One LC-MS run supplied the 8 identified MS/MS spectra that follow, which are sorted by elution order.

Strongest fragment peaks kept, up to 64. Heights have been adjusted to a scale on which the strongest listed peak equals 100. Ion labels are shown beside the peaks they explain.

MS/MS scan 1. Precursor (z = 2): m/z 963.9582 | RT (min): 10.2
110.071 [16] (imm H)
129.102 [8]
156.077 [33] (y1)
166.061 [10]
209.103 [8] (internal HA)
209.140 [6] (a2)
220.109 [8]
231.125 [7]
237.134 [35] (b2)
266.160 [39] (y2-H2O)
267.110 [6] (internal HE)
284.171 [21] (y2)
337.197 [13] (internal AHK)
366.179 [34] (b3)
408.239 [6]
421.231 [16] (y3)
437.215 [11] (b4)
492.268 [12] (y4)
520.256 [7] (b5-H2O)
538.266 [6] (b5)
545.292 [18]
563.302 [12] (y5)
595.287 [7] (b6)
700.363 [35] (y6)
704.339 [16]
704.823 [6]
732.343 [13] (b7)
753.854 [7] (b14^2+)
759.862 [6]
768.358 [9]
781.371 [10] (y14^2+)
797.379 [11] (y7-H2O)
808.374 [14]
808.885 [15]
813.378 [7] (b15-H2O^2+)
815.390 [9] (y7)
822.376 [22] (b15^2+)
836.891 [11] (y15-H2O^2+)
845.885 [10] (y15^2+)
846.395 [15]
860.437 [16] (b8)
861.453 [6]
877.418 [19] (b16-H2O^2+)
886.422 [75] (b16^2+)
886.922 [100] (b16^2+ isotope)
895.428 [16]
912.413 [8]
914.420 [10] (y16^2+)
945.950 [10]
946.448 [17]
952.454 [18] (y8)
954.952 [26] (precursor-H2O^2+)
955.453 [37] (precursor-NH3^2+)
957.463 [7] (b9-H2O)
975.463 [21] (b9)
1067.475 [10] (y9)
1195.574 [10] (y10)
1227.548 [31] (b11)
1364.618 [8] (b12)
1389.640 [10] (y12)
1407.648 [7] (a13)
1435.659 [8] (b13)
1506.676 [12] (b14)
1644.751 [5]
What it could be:
- VHEATGHKDHDHAAHKH (secure, 99%)
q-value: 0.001

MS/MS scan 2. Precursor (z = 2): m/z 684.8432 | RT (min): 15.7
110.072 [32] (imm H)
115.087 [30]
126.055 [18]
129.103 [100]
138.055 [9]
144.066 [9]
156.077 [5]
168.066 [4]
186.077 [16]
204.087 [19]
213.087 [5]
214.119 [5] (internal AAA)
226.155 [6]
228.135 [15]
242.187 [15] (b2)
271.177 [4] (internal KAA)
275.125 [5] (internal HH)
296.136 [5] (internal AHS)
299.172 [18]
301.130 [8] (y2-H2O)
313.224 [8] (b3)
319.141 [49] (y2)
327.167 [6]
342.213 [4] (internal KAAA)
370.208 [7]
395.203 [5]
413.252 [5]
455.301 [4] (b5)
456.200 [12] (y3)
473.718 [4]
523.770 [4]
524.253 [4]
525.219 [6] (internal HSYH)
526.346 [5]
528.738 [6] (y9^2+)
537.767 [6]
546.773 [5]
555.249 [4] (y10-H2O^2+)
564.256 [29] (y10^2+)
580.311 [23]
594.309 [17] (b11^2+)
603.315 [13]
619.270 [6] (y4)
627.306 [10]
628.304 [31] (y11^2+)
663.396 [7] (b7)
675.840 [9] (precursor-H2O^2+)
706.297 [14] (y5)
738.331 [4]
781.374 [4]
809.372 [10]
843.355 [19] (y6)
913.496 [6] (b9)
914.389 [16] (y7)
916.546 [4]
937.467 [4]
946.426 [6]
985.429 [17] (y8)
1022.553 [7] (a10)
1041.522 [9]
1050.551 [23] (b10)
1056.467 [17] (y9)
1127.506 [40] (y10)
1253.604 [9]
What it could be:
- IKAAAAHSYHHY (secure, 99%)
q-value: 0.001

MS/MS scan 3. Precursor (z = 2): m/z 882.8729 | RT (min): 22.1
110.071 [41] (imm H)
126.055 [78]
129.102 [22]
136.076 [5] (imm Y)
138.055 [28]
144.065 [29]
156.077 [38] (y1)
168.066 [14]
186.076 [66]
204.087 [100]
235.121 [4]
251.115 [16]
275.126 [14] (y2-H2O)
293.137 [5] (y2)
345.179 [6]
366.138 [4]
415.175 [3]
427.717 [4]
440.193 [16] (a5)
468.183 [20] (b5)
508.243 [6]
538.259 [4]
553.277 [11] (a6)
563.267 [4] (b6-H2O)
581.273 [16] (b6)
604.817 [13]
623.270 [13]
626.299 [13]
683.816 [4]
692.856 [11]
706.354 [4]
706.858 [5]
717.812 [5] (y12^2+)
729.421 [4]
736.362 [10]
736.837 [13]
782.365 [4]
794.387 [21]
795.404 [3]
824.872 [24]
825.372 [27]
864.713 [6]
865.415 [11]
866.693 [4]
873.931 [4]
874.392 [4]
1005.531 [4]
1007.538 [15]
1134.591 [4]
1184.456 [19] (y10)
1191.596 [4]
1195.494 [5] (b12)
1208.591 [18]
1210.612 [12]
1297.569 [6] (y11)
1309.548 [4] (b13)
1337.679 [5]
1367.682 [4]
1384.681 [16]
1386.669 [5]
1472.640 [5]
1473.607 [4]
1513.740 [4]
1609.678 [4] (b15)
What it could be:
- GGSEHLGGSYSYNYHH (probable, 90%)
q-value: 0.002

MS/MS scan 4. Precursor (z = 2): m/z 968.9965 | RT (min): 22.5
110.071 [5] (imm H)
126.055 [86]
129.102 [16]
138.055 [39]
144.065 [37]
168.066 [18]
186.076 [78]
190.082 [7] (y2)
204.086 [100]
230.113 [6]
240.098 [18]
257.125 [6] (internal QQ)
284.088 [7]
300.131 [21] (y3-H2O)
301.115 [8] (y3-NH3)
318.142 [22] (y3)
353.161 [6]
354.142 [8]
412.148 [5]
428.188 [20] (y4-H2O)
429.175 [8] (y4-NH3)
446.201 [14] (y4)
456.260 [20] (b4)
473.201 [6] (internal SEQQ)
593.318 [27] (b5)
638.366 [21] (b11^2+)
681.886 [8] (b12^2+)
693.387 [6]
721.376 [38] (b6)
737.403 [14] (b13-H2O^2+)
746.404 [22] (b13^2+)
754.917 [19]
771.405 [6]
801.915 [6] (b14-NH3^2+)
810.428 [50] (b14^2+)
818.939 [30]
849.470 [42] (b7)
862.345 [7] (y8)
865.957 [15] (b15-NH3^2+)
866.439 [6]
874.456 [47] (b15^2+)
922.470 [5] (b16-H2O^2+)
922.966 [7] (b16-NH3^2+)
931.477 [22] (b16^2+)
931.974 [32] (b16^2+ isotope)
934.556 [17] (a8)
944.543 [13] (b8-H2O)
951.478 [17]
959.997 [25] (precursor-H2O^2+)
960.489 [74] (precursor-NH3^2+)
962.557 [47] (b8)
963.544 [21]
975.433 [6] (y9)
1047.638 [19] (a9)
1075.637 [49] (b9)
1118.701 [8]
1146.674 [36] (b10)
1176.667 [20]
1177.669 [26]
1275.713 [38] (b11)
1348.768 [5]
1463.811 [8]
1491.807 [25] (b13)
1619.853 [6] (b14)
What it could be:
- AIDRHQKLLAESEQQNG (secure, 99%)
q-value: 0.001

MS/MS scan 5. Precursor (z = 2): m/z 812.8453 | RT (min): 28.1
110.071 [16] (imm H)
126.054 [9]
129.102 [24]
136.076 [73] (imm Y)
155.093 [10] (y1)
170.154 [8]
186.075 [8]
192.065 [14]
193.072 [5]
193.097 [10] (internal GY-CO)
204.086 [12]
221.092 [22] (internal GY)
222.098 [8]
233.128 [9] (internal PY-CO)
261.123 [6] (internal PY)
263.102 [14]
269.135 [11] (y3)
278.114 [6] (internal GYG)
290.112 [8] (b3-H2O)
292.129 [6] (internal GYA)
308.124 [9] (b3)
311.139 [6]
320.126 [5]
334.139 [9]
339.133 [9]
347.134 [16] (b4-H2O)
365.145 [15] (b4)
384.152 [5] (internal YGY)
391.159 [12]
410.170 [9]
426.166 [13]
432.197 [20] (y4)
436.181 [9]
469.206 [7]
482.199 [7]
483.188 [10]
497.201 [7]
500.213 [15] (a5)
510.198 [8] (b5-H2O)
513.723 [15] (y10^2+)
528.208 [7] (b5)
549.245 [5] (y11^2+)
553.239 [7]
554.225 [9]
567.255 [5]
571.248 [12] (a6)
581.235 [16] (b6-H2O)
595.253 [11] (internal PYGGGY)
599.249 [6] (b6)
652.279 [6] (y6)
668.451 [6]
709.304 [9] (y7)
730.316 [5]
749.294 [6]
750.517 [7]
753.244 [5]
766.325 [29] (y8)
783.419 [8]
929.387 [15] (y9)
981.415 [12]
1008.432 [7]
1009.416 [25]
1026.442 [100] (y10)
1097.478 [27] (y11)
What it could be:
- SGYGYAPYGGGYYGGH-[Amidated] (secure, 99%)
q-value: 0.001

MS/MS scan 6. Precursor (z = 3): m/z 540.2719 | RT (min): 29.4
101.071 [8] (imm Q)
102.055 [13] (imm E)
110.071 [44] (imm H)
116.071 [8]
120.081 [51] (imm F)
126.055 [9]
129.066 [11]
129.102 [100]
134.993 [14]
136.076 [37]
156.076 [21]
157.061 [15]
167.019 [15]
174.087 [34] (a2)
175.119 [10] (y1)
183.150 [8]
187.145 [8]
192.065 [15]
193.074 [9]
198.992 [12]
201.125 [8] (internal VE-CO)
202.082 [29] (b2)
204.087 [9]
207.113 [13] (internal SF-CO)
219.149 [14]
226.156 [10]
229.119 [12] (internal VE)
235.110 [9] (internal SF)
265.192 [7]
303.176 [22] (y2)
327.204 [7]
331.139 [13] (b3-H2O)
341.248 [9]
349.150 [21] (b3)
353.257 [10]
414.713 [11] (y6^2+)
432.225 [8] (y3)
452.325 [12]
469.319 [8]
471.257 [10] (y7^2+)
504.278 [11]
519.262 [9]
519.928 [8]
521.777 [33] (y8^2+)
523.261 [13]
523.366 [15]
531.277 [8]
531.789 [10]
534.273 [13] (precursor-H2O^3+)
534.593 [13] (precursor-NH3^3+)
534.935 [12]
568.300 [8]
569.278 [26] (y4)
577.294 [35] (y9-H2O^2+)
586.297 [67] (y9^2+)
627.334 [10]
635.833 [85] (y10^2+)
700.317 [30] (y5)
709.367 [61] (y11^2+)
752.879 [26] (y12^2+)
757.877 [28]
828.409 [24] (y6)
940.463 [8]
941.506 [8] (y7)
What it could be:
- NSFVETIKMHEQR (secure, 99%)
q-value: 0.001

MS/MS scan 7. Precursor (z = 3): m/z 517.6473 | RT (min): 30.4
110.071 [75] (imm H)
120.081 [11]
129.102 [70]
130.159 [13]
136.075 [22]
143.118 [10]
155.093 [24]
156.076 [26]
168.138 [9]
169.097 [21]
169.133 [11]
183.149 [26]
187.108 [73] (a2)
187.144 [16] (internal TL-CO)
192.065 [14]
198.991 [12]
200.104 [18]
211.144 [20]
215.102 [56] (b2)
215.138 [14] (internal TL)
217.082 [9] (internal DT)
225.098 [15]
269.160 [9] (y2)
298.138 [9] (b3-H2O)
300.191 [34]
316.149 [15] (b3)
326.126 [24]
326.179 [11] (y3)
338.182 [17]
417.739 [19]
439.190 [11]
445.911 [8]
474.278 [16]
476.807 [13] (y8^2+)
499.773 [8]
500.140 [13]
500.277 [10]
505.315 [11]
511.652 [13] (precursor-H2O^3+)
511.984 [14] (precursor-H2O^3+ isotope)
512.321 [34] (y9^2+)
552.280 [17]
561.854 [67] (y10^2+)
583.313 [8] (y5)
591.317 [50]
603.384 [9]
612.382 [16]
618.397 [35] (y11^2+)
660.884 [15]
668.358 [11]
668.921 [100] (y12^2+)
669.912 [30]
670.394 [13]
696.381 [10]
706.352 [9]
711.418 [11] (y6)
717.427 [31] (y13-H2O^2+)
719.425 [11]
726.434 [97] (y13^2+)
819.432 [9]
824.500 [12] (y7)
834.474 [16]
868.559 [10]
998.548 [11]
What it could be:
- VDTLVAKLKEKGHI (secure, 99%)
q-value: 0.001

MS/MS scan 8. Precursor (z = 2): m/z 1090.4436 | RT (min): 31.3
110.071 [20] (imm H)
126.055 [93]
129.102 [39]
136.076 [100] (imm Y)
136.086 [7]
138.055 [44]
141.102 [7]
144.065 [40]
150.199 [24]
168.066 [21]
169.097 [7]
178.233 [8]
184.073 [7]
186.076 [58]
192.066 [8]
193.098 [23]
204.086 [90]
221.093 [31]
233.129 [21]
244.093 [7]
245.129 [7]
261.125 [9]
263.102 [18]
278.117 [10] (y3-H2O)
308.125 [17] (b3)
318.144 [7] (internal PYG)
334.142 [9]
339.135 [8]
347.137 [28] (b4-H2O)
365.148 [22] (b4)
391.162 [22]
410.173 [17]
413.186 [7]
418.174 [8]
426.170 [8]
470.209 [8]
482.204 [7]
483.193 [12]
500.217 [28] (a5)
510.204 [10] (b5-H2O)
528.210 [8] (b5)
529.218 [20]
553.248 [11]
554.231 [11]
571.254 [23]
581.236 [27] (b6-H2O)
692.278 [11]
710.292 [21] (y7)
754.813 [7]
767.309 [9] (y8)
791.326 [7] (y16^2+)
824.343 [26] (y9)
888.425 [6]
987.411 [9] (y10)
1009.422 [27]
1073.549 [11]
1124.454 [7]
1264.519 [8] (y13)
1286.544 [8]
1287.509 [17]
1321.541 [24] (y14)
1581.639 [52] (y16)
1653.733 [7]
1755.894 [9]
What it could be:
- SGYGYAPYGGGYYGGHGGYYGG (probable, 90%)
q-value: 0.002

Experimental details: The sample comes from Diaphorina citri. The peptides were analyzed without enzymatic digestion. Instrument | Orbitrap Fusion Lumos.